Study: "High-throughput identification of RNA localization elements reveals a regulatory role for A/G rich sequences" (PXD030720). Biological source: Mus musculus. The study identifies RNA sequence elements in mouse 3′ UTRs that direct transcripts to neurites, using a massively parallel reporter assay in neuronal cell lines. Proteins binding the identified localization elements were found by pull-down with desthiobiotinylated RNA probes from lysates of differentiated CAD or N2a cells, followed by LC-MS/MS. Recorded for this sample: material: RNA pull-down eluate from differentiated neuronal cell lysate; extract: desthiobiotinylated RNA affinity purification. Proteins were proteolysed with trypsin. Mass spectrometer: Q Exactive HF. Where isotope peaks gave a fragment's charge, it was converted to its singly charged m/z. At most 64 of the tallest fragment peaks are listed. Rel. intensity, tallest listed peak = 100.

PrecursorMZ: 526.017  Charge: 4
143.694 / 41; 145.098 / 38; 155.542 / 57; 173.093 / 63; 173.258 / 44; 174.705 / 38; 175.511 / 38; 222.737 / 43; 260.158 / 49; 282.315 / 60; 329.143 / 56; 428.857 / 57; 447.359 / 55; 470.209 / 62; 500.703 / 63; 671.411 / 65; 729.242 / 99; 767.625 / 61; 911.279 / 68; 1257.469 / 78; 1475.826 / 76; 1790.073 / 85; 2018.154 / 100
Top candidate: ATSSTSRNMSIIDAFRSTR, about even
Observed mass: 2100.039 Da
Labelled peaks: 145.098: a(2), 173.093: b(2), 260.158: y(4)++, 329.143: b(4)-H2O